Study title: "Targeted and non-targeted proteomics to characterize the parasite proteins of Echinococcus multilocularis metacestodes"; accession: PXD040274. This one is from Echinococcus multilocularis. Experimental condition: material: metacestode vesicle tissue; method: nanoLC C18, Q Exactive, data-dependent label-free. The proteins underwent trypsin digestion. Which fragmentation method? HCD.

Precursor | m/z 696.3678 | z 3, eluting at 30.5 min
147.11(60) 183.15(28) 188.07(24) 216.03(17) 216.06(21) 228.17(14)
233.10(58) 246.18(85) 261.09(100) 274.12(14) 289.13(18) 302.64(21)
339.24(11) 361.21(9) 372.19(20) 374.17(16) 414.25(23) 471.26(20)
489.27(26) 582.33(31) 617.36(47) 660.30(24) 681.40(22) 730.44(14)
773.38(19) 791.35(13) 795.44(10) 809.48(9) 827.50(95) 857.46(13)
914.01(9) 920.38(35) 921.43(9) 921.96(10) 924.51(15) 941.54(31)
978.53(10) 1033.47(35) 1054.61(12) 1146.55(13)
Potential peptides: {"MEIC[Carbamidomethyl]KEELLNPIKQDVK": "99%"}
Elemental formula: C90H155N23O29S2
Calculated mass: 2086.0802 Da
Intensity explained: 82%
Bond coverage: 14 of 16
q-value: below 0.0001
Neutral mass: 2086.082 Da
Interpreted peaks: y1 at 147.11, y2-H2O at 228.17, a2 at 233.10, y2 at 246.18, b2 at 261.09, internal IC[Carbamidomethyl] at 274.12, internal C[Carbamidomethyl]K at 289.13, internal PIK at 339.24, y3 at 361.21, internal KQD at 372.19, b3 at 374.17, y7²⁺ at 414.25, y4-H2O at 471.26, y4 at 489.27, internal PIKQD at 582.33, y5 at 617.36, internal PIKQDV at 681.40, y6 at 730.44, b6 at 791.35, y7 at 827.50, y14²⁺ at 857.46, y15²⁺ at 914.01, b7 at 920.38, y8-NH3 at 924.51, y8 at 941.54, y16²⁺ at 978.53, b8 at 1033.47, y9 at 1054.61, b9 at 1146.55